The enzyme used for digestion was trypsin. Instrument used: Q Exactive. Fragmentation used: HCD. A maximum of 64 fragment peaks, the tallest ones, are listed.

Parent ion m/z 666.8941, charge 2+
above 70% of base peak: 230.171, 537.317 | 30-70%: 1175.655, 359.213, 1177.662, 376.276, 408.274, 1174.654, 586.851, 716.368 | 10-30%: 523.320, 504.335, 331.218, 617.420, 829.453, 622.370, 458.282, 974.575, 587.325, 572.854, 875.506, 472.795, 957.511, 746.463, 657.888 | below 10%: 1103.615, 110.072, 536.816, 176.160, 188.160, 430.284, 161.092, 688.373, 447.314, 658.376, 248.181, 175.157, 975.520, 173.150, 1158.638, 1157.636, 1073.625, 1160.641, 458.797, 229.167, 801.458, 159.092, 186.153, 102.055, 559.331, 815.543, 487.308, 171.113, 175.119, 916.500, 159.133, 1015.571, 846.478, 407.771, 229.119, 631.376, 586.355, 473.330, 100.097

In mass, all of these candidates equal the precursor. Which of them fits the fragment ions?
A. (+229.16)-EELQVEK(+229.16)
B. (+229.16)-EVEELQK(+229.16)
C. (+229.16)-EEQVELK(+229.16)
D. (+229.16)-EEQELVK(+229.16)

Best fit: B
Matched b and y ions: 4 for A, 12 for B, 4 for C and 4 for D.

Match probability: 0.99
Annotation: 376.28: y1, 504.34: y2, 617.42: y3, 746.46: y4, 875.51: y5, 974.58: y6, 359.21: b1, 458.28: b2, 587.33: b3, 716.37: b4, 829.45: b5, 957.51: b6, 487.31: y2-NH3, 331.22: a1, 430.28: a2, 559.33: a3, 688.37: a4, 801.46: a5, 657.89: parent-H2O^2, 658.38: parent-NH3^2, 102.06: imm. E, 230.17: tag ion